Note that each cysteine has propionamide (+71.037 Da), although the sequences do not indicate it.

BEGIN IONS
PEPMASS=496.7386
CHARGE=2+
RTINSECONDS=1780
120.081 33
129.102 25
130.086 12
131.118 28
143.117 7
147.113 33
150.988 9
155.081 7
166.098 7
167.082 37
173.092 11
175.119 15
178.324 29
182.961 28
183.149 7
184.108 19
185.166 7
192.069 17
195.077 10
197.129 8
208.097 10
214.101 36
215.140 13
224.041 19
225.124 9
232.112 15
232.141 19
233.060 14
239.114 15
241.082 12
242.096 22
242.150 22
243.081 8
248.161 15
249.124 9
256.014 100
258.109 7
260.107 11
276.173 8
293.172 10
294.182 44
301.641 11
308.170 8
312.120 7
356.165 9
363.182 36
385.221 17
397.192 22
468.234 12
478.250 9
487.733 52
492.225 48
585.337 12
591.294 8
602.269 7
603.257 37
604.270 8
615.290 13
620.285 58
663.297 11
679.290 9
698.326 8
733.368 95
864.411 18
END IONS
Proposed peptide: QMLQEMGR 0.99
Molecular formula: C39H69N13O13S2 | Theoretical neutral mass: 991.4579 Da | Error: +4.8 ppm | Share of listed intensity explained: 36% | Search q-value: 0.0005 | Residues whose order the peaks leave open: none
Fragment annotation:
y(1) 175.119
a(2) 232.112
y(2) 232.141
b(2)-18 242.096
b(2)-17 243.081
b(2) 260.107
y(5)-18^2 301.641
b(3)-17 356.165
y(3) 363.182
parent-18^2 487.733
y(4) 492.225
y(5)-18 602.269
y(5)-17 603.257
y(5) 620.285
y(6) 733.368
y(7) 864.411

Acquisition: Digestion was done with trypsin. Data acquired on Orbitrap Fusion Lumos.